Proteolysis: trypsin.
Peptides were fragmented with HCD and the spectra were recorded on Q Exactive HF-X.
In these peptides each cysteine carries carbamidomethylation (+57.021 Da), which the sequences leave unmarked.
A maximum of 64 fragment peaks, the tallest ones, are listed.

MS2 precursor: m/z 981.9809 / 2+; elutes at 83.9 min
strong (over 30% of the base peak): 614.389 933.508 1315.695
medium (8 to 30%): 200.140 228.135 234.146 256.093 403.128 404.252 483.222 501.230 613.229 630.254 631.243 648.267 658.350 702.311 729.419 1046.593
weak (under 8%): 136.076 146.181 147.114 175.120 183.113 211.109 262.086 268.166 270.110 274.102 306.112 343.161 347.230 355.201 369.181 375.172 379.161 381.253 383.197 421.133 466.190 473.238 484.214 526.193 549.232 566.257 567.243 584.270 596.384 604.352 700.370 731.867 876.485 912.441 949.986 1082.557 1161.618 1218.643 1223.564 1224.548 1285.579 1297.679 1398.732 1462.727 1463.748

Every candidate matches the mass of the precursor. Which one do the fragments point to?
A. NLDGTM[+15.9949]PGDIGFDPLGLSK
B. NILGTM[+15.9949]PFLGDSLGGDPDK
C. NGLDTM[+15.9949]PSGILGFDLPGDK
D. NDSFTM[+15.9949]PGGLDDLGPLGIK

Option A. How many b and y ions match? 19 for A, 2 for B, 8 for C and 2 for D.

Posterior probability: 0.99
Fragment annotation: 614.389 [y6], 1315.695 [y13], 933.508 [y9], 200.140 [a2], 228.135 [b2], 234.146 [y2], 404.252 [y4], 1046.593 [y10], 729.419 [y7], 630.254 [b6-H2O], 483.222 [b5-H2O], 256.093 [internal DGT-H2O], 648.267 [b6], 631.243 [b6-NH3], 658.350 [y13^2+], 501.230 [b5], 1218.643 [y12], 1161.618 [y11], 147.114 [y1], 949.986 [parent-CH4SO^2+], 1462.727 [y14], 343.161 [b3], 347.230 [y3], 268.166 [internal PLG], 381.253 [internal PLGL], 211.109 [b2-NH3], 876.485 [y8], 596.384 [y6-H2O], 1398.732 [y14-CH4SO], 274.102 [internal DGT], 1285.579 [b13-CH4SO], 1297.679 [y13-H2O], 731.867 [y14^2+], 270.110 [internal PGD], 306.112 [internal GTM[+15.9949]], 584.270 [b6-CH4SO], 473.238 [a5]